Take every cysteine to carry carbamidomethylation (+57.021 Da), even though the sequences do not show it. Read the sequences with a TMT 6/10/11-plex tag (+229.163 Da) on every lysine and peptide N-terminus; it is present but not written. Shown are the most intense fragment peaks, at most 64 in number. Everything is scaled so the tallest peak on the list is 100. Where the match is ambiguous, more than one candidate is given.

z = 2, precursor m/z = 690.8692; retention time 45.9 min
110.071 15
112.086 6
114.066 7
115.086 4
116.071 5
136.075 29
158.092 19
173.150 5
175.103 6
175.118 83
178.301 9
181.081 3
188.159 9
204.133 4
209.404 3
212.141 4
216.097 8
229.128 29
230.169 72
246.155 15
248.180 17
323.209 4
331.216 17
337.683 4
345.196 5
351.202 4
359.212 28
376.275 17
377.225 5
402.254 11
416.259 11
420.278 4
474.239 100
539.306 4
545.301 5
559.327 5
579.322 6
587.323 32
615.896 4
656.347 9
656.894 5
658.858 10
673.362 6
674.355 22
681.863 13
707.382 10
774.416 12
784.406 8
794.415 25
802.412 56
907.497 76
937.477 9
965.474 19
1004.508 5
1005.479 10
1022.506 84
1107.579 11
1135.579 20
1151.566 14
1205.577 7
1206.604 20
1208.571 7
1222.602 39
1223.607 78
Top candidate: EDISQYGIAR
Probability correct: 99%
Monoisotopic mass: 1379.7248 Da
Precursor error: -0.7 ppm
Backbone bonds with an ion: 9 of 9
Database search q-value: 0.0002
Measured neutral mass: 1379.724 Da
Order taken from the database: none
Ions assigned:
110.071 15 n/a
112.086 6 imm R-NH3
114.066 7 n/a
115.086 4 n/a
116.071 5 n/a
136.075 29 imm Y
158.092 19 y1-NH3
173.150 5 n/a
175.103 6 n/a
175.118 83 y1
178.301 9 n/a
181.081 3 n/a
188.159 9 n/a
204.133 4 n/a
209.404 3 n/a
212.141 4 n/a
216.097 8 int(SQ)
229.128 29 y2-NH3
230.169 72 intact tag
246.155 15 y2
248.180 17 n/a
323.209 4 n/a
331.216 17 a1
337.683 4 n/a
345.196 5 n/a
351.202 4 n/a
359.212 28 b1
376.275 17 n/a
377.225 5 n/a
402.254 11 n/a
416.259 11 y4
420.278 4 n/a
474.239 100 b2
539.306 4 n/a
545.301 5 n/a
559.327 5 a3
579.322 6 y5
587.323 32 b3
615.896 4 n/a
656.347 9 b4-H2O
656.894 5 n/a
658.858 10 n/a
673.362 6 n/a
674.355 22 b4
681.863 13 parent-H2O^2+
707.382 10 y6
774.416 12 a5
784.406 8 b5-H2O
794.415 25 y7
802.412 56 b5
907.497 76 y8
937.477 9 a6
965.474 19 b6
1004.508 5 n/a
1005.479 10 b7-NH3
1022.506 84 b7
1107.579 11 a8
1135.579 20 b8
1151.566 14 n/a
1205.577 7 n/a
1206.604 20 n/a
1208.571 7 n/a
1222.602 39 n/a
1223.607 78 n/a

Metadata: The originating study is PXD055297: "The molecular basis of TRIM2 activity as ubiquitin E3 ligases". The study's record names Homo sapiens and Mus musculus. Sample conditions: method: TMT isobaric labelling, high pH reversed-phase fractionation, nanoLC-MS/MS DDA; fraction: fraction 7. Peptides were generated by digestion with trypsin. The peptide ions were fragmented by HCD.